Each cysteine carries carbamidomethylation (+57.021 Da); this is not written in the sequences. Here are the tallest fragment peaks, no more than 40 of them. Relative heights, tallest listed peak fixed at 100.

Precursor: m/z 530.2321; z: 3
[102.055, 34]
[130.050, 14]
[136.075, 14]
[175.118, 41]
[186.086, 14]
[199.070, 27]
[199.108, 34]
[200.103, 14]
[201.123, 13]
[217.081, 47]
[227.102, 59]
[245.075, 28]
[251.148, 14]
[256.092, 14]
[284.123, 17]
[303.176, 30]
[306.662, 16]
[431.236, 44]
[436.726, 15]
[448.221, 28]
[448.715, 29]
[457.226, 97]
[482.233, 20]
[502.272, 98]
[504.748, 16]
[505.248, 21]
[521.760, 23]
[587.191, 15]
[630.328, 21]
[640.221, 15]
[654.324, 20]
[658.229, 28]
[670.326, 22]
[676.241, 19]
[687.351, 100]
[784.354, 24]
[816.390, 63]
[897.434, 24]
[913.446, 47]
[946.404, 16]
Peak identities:
ion	m/z
y(1)	175.12
y(2)	303.18
y(3)	431.24
y(4)	502.27
y(5)	630.33
y(6)	687.35
y(7)	816.39
y(8)	913.45
y(8)++	457.23
b(2)	245.08
b(7)	676.24
y(6)-NH3	670.33
y(8)-H2O++	448.22
y(8)-NH3++	448.72
b(6)-H2O	587.19
b(7)-H2O	658.23
a(2)	217.08
internal-GQ	186.09
internal-PE-CO	199.11
internal-QA	200.10
internal-PE	227.10
internal-PEG	284.12
imm(E)	102.06
Candidates, best first:
#1 N[Deamidated]EGSESAPEGQAQQR (confidence 0.99)
PTMs: deamidation on N1
Elemental formula: C61H97N21O29
Monoisotopic mass: 1587.6761 Da
Mass error: -1.0 ppm
Explained intensity: 75%
Cleavages seen: 9 of 14
Taxon: Homo sapiens

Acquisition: The sample comes from Homo sapiens. Sample conditions: material: colorectal tissue, microdissected cells (FFPE); clinical group: cancer. Proteolysis: trypsin. Precursor fragmentation: HCD.